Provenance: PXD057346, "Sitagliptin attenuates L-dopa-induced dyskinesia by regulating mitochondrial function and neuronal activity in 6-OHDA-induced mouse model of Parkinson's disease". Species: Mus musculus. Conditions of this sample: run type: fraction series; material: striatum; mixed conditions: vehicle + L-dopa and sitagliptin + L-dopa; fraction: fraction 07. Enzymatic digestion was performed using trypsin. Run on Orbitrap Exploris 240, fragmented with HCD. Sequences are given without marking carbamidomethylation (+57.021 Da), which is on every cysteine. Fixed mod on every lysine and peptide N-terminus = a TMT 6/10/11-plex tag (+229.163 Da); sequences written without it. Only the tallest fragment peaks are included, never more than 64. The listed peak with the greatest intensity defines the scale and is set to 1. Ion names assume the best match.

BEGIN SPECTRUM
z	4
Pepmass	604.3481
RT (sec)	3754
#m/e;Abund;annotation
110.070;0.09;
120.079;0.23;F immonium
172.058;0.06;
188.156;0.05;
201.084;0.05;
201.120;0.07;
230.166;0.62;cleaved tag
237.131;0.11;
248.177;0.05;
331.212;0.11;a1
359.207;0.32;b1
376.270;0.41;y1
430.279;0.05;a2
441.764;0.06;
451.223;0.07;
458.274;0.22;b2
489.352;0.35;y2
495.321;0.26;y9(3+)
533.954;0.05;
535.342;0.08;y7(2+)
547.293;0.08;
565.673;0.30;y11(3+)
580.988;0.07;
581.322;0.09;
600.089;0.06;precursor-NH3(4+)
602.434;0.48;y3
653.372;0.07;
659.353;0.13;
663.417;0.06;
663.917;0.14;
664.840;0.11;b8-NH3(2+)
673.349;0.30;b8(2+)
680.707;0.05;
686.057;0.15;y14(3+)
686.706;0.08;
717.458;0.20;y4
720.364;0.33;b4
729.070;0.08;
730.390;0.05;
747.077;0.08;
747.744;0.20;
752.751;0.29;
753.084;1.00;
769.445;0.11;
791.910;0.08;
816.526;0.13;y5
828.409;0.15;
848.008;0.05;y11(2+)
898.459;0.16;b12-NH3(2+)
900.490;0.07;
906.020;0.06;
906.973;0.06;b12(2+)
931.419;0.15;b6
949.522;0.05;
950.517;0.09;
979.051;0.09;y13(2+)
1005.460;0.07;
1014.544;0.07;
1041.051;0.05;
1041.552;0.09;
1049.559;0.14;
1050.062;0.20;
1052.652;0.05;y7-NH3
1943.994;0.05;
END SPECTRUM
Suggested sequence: EVFDND[Dehydrated]GKPRVDILK
Conf.: strong
Modifications: dehydration on D6; Elemental formula: C101[13C]12H183N24[15N]3O30; Calculated monoisotopic mass: 2413.3938 Da; Precursor error: -12.6 ppm; Explained intensity: 54%; From protein: Protein phosphatase 3 catalytic subunit alpha (Ppp3ca, P63328); Protein positions: 33-47